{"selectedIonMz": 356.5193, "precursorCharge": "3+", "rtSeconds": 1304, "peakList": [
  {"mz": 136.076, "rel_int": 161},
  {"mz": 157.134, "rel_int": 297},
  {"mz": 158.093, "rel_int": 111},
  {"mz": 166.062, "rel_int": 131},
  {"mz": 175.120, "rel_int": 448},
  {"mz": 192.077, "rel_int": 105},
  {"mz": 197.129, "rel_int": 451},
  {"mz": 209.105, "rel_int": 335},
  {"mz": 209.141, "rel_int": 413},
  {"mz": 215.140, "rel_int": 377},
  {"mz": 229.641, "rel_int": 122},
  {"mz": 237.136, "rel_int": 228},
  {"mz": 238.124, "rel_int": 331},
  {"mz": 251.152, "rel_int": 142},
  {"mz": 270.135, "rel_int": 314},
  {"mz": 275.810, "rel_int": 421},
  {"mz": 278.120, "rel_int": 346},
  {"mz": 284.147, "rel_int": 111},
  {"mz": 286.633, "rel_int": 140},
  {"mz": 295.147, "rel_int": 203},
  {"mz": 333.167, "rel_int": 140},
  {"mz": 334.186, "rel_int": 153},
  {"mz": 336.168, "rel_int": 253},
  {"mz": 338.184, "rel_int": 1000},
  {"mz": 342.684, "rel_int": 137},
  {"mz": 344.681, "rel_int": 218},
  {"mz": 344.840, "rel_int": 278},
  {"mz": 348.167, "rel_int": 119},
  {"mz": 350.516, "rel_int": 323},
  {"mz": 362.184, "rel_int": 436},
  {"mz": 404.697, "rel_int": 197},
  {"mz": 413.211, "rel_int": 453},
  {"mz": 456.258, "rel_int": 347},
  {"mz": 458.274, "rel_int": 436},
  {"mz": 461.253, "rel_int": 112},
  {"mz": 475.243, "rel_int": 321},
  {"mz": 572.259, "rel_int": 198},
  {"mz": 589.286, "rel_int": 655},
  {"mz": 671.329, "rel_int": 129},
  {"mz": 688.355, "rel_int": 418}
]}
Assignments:
  175.120 y1 +R
  338.184 y2 +Y
  475.243 y3 +H
  238.124 y3(2+)
  589.286 y4 +N
  295.147 y4(2+)
  688.355 y5 +V
  344.681 y5(2+)
  413.211 y6(2+) +H
  275.810 y6(3+)
  158.093 y1-NH3
  572.259 y4-NH3
  286.633 y4-NH3(2+)
  671.329 y5-NH3
  336.168 y5-NH3(2+)
  404.697 y6-NH3(2+)
  362.184 b3-H2O
  461.253 b4-H2O
  215.140 a2
  350.516 precursor-H2O(3+)
  209.141 internal-HV-CO
  237.136 internal-HV
  251.152 internal-LH
  136.076 imm. Y
Suggested sequence: ELHVNHYR
Match confidence: secure, 99%
Chemical formula: C47H70N16O13
Intensity explained: 67%
Stretches of unproven order: E1-L2

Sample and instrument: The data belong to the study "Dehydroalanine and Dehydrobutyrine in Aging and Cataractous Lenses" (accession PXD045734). The specimen is from Homo sapiens. Recorded for this sample: material: lens fiber cells; extract: urea-insoluble fraction; lens region: inner nucleus. Proteolysis was carried out with trypsin. MS2 spectra: HCD, acquired on Q Exactive.